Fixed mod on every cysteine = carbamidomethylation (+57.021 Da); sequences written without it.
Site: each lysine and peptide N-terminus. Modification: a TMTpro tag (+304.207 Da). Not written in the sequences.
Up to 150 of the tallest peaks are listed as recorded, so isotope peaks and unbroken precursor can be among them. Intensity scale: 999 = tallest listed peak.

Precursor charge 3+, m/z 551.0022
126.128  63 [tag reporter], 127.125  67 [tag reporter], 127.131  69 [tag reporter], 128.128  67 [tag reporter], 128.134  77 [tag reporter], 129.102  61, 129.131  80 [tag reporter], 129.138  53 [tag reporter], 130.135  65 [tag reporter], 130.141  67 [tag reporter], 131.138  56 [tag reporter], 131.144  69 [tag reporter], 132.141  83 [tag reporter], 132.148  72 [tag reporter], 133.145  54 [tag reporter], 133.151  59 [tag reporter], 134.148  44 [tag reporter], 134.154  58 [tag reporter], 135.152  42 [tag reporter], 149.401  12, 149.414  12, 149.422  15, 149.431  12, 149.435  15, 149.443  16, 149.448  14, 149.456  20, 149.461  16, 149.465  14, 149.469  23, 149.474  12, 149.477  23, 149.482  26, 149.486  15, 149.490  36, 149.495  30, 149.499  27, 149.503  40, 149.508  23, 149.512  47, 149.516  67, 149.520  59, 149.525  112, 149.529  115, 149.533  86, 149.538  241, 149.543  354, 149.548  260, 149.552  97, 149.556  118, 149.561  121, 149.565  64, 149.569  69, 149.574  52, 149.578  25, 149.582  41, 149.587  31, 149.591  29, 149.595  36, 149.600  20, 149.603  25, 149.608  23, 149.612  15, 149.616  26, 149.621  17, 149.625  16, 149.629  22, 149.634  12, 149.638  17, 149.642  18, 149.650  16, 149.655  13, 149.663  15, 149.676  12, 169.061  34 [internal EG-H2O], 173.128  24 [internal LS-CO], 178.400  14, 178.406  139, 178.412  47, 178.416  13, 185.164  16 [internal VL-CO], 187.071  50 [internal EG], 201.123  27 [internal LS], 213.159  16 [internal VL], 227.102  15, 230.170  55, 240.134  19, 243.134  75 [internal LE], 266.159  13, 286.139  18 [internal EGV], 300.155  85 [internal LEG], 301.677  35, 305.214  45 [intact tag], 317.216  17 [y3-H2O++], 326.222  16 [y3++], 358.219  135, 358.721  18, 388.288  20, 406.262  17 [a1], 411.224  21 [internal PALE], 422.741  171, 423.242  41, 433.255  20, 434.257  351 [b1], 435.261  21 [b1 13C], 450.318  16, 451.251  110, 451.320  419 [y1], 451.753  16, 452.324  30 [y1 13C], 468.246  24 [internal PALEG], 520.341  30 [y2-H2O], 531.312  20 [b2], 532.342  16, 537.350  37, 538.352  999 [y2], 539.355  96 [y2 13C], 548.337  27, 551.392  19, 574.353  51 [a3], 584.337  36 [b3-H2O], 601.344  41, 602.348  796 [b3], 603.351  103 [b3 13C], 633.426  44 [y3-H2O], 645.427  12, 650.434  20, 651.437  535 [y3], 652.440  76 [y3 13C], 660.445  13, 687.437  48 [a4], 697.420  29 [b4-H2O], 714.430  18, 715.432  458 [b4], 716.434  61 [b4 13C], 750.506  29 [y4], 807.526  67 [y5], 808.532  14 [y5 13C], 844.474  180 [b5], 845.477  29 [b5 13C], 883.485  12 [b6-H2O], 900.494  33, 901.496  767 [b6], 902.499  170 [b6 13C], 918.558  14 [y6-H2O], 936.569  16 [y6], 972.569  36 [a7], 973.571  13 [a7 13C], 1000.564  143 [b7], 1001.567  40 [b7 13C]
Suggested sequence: EPALEGVLSK (99%)
Mods: only the fixed ones
Molecular formula: C62[13C]14H129N13[15N]4O22
Calculated mass: 1649.9849 Da
Precursor mass error: -0.1 ppm
Bond coverage: 9 of 9
From protein: Oxysterol-binding protein-related protein 10 (OSBPL10, Q9BXB5)
Residues: 74-83

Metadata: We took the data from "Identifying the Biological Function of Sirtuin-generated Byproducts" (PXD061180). The sample was obtained from Homo sapiens. Experimental condition: strain: HCT116; material: cell lysate; extract: soluble fraction after 48-58 °C heat gradient; multiplexed treatments: water control, O-acetyl-ADP-ribose, ADP-ribose, nicotinamide, NAD, AMP (1 mM each). The digesting enzyme was trypsin. Fragmentation by HCD; spectra measured on Orbitrap Fusion Lumos.